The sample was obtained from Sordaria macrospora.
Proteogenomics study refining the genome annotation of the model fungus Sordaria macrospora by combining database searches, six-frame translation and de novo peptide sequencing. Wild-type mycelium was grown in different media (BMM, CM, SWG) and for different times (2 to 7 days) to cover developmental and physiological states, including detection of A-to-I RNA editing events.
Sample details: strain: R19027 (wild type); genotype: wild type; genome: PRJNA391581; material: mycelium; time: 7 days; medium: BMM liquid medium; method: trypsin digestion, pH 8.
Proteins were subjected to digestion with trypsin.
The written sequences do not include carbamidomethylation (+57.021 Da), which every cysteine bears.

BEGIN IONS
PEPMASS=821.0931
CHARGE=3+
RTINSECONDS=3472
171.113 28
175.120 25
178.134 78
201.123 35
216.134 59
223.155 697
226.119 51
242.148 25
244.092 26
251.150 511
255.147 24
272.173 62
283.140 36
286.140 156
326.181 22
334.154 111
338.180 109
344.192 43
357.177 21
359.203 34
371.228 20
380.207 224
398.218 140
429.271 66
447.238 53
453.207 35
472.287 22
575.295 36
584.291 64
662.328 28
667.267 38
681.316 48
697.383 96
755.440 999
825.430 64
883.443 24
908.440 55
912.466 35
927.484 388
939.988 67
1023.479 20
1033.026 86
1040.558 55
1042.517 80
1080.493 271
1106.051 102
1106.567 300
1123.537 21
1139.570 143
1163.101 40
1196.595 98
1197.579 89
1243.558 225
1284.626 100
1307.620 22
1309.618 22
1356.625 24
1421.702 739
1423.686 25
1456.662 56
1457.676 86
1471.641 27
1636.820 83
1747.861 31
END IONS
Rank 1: HIFWLQSKPQGPN[+0.9840]GDPSVLSPR
Probability: 0.99
Formula: C112H169N31O32; Calculated mass: 2460.2550 Da; Bonds covered: 16 of 21; Protein match: Pru domain-containing protein (SMACR_05728, A0A8S8ZEJ6); Organism: Sordaria macrospora; Observed mass: 2460.257 Da
Labelled peaks:
- y1+, 175.120
- LS internal, 201.123
- SK internal, 216.134
- a2+, 223.155
- PQ internal, 226.119
- LQ internal, 242.148
- b2+, 251.150
- y2-NH3+, 255.147
- y2+, 272.173
- PQG internal, 283.140
- QSK-H2O internal, 326.181
- FW internal, 334.154
- QSK internal, 344.192
- y3+, 359.203
- b3-H2O+, 380.207
- b3+, 398.218
- IFW internal, 447.238
- y4+, 472.287
- FWLQ internal, 575.295
- b4+, 584.291
- b5+, 697.383
- y7+, 755.440
- b6+, 825.430
- b7+, 912.466
- y9+, 927.484
- b8+, 1040.558
- y10+, 1042.517
- y20++, 1106.051
- y11+, 1139.570
- y12+, 1196.595
- y13-NH3+, 1307.620
- y14+, 1421.702
- y16+, 1636.820
- y17-NH3+, 1747.861